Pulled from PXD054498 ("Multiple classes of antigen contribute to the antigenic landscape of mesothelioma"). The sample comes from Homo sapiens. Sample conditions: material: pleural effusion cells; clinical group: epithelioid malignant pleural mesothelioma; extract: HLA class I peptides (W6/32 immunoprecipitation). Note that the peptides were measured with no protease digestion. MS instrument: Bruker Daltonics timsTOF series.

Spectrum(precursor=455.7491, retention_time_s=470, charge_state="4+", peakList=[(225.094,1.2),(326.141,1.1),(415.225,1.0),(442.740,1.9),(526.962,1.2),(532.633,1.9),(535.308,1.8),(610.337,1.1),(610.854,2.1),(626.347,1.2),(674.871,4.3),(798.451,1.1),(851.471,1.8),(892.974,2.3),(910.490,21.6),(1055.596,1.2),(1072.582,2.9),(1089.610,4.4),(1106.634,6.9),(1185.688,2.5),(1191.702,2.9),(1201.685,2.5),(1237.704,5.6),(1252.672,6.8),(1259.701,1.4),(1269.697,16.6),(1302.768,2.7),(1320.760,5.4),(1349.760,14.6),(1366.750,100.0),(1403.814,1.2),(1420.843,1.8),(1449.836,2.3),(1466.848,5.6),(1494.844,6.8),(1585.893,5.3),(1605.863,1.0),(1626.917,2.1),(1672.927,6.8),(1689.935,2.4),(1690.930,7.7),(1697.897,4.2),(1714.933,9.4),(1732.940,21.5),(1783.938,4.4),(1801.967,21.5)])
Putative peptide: SHTKPYVRSKGRKFE, probability 99%
Mods: none | Chemical formula: C81H130N26O22 | Precursor mass error: -9.9 ppm | Explained intensity: 65% | From protein: Large ribosomal subunit protein eL18 (RPL18, Q07020) | Location: 161-175 | Precursor neutral mass: 1818.967 Da | Order not fixed by the main ion series: V7-R8, S9-F14
Fragment ions: 225.09 is b2; 326.14 is b3; 532.63 is y13(3+); 626.35 is y10-H2O(2+); 674.87 is y11-H2O(2+); 798.45 is y13(2+); 851.47 is y7; 910.49 is p(2+); 1089.61 is y9-NH3; 1106.63 is y9; 1252.67 is y10-NH3; 1269.70 is y10; 1366.75 is y11; 1494.84 is y12; 1672.93 is b14; 1714.93 is y14-H2O; 1732.94 is y14